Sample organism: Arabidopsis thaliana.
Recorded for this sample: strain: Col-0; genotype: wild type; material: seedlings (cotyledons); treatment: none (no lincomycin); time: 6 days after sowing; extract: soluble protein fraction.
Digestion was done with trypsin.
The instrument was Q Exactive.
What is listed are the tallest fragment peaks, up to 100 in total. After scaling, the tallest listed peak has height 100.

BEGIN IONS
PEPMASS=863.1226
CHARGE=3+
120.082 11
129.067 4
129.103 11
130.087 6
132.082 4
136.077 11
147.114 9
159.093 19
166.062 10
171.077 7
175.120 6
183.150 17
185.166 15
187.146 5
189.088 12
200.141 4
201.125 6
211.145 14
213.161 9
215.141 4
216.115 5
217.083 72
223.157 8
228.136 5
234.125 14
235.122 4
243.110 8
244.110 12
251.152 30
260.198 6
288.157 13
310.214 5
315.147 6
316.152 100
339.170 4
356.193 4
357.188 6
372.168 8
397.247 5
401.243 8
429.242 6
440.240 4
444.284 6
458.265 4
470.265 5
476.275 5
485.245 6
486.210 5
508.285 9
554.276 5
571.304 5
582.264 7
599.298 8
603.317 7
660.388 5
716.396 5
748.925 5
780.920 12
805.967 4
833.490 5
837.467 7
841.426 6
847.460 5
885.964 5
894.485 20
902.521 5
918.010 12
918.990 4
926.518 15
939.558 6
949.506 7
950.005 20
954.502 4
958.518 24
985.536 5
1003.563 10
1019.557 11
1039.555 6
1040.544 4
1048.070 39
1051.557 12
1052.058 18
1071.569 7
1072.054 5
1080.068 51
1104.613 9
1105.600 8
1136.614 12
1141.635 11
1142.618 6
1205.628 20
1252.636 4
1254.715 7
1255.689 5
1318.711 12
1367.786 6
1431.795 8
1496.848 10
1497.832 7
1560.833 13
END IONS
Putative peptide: TDVIGWQNIELISDRPLETM(ox)LK
Est. probability: 0.99
Other contenders: n/a
Mods: oxidation on M20
Chemical formula: C114H187N29O37S
Calculated monoisotopic mass: 2586.3363 Da
Intensity explained: 73%
Backbone bonds with an ion: 16 of 21
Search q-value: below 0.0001
Order not shown by the fragments: T1-D2, S13-D14, P16-E18, T19-M20
Peak identities:
y1 147.114
y2 260.198
y4 508.285
y7 847.460
y8 1003.563
y10 1205.628
y10²⁺ 603.317
y11 1318.711
y12 1431.795
y12²⁺ 716.396
y13 1560.833
y13²⁺ 780.920
y14²⁺ 837.467
y15²⁺ 894.485
y16²⁺ 958.518
y17²⁺ 1051.557
y18²⁺ 1080.068
y19²⁺ 1136.614
b2 217.083
b3 316.152
b4 429.242
b18²⁺ 1040.544
y1-H2O 129.103
y1-NH3 130.087
y4-CH4SO 444.284
y10-CH4SO 1141.635
y11-CH4SO 1254.715
y13-CH4SO 1496.848
y13-CH4SO²⁺ 748.925
y15-NH3²⁺ 885.964
y16-CH4SO²⁺ 926.518
y16-H2O²⁺ 949.506
y16-NH3²⁺ 950.005
y17-CH4SO²⁺ 1019.557
y18-CH4SO²⁺ 1048.070
y19-CH4SO²⁺ 1104.613
b11-NH3 1252.636
a2 189.088
a3 288.157
a4 401.243
internal PL-CO 183.150
internal VI-CO 185.166
internal NI-CO 200.141
internal IS 201.125
internal PL 211.145
internal VI 213.161
internal GW-CO 216.115
internal NI 228.136
internal QN 243.110
internal GW 244.110
internal WQ 315.147
internal QNI 356.193
internal GWQ 372.168
internal NIEL 470.265
internal GWQN 486.210
W immonium 159.093
y17²⁺+i 1052.058